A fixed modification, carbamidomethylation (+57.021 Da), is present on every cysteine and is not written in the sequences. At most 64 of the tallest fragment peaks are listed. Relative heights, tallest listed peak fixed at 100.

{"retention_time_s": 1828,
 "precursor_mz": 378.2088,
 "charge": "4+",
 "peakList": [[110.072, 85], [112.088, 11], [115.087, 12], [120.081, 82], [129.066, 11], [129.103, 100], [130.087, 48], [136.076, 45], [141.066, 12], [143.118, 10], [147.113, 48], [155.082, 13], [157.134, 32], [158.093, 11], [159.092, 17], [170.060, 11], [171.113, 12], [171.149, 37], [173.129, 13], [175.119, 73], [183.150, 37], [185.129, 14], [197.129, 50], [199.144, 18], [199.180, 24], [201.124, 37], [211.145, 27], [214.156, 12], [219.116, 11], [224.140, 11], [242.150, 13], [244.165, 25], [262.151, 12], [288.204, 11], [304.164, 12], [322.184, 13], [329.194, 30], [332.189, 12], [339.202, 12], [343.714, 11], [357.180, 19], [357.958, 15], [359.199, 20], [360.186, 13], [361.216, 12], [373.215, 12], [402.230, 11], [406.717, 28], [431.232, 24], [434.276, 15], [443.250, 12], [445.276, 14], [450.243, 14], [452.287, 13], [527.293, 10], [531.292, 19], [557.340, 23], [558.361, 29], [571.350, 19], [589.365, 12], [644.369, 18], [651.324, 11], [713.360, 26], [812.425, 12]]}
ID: QLPIM(ox)VVGEHKDK
ID confidence: possible, 50%
Not ruled out: QLPLM(ox)VVGEHKDK [possible, 50%]
Mass alone cannot separate the I and L versions.
Precursor neutral mass: 1508.806 Da
Fragment annotation for the first candidate: 147.113 (y1) | 527.293 (y4) | 713.360 (y6) | 357.180 (y6²⁺) | 812.425 (y7) | 406.717 (y7²⁺) | 242.150 (b2) | 339.202 (b3) | 452.287 (b4) | 129.103 (y1-H2O) | 130.087 (y1-NH3) | 224.140 (b2-H2O) | 434.276 (b4-H2O) | 214.156 (a2) | 110.072 (imm H)

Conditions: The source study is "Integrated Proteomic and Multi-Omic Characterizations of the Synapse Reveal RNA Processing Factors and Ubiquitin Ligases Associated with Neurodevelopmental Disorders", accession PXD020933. The study's record names Homo sapiens and Mus musculus. Sample conditions: strain: hiPSC-derived induced neurons; material: induced neurons; time: 3 weeks; extract: postsynaptic density fraction. The digestion used trypsin. Instrument: Q Exactive; fragmentation: HCD.